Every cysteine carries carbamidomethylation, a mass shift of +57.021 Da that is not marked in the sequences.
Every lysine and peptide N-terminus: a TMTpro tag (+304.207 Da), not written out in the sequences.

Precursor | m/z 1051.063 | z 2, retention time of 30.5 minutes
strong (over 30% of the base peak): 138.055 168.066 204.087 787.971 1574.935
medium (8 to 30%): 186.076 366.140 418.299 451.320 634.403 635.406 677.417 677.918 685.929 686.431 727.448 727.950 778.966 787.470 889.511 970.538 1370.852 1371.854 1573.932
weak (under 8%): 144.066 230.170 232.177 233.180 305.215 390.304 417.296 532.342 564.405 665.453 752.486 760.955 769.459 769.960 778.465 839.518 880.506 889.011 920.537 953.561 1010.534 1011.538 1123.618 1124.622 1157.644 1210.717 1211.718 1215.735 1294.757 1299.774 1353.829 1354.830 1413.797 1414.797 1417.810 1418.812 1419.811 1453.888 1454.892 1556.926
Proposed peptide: LN(+730.26)SSTIK
Probability: 90%
Alternatives: none in contention
Modified residues: an N-glycan of composition HexNAc2Hex2 on N2
Elemental formula: C76[13C]14H155N13[15N]4O38
Theoretical neutral mass: 2100.1070 Da
Bonds covered: 6 of 6
Order not fixed by the main ion series: none
Matched peaks: 138.055 is HexNAc fragment, 144.066 is HexNAc fragment, 168.066 is HexNAc-2H2O, 186.076 is HexNAc-H2O, 204.087 is HexNAc, 305.215 is tag ion, 366.140 is HexHexNAc, 390.304 is a1, 418.299 is b1, 451.320 is y1, 532.342 is b2, 564.405 is y2, 665.453 is y3, 685.929 is Y0²⁺, 686.431 is Y0²⁺ M+1, 752.486 is y4, 787.470 is Y1²⁺, 839.518 is y5, 889.011 is Y2²⁺, 920.537 is b6, 953.561 is y6, 1370.852 is Y0, 1573.932 is Y1

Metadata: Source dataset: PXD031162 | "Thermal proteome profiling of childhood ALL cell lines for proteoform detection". Source organism: Homo sapiens. Sample details: material: cells; health: childhood B cell precursor acute lymphoblastic leukemia; extract: soluble protein after heat treatment; fraction: 56. Proteolysis was carried out with trypsin. The mass spectrometer used was Q Exactive HF, with HCD as the fragmentation method.